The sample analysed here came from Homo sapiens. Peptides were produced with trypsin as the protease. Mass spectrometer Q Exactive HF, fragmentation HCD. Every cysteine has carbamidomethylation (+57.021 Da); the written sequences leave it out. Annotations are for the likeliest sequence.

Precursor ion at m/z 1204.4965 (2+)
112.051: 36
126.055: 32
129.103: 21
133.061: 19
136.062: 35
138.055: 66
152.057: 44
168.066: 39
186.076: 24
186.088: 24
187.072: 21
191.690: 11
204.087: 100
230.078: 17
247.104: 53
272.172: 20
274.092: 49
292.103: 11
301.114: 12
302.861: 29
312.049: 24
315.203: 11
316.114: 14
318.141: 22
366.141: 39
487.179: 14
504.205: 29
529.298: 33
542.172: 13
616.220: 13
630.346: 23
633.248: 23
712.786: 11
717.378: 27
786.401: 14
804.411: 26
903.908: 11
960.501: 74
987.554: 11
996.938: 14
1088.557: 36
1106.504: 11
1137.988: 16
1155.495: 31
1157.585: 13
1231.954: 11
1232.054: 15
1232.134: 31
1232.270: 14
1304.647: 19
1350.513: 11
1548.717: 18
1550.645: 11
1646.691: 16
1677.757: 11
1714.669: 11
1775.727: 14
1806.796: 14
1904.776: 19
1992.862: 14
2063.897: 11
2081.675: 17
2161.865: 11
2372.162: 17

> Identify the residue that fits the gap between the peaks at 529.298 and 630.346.
Delta = 101.048; match: threonine (T) (residue mass 101.048).

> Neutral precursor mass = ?
First m/z − 1.00728, then × 2: 2406.978 Da.

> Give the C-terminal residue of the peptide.
Asparagine, N.

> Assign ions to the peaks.
y1 = 133.061; y2 = 247.104; y3 = 318.141; y5 = 504.205; y6 = 633.248; b3 = 315.203; b5 = 529.298; b6 = 630.346; b7 = 717.378; b8 = 804.411; b10 = 960.501; b11 = 1088.557; b15 = 1646.691; b16 = 1775.727; b17 = 1904.776; b20 = 2161.865; y2-NH3 = 230.078; y3-NH3 = 301.114; y5-NH3 = 487.179; y6-NH3 = 616.220; y12-H3PO4 = 1350.513; b8-H2O = 786.401; b12-H3PO4 = 1157.585; b13-H3PO4 = 1304.647; b15-H3PO4 = 1548.717; b16-H3PO4 = 1677.757; b17-H3PO4 = 1806.796; b17-H3PO4(2+) = 903.908; b19-H3PO4 = 1992.862; b19-H3PO4(2+) = 996.938; b20-H3PO4 = 2063.897; prec-H3PO4(2+) = 1155.495; internal-AN = 186.088; internal-EG = 187.072; internal-EEG = 316.114

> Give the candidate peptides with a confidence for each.
KVSDVTSSGVQS(ph)FDEEEGEANN
Confidence in the match: 0.99

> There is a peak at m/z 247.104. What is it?
At m/z 247.104 the ion is y2, which denotes the last 2 residues (NN), charge 1+.

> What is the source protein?
Protein FAM131B (FAM131B, Q86XD5), residues 311 to 332.

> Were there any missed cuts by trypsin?
1 in total, after K1.

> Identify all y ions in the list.
y1, y2, y3, y5 and y6.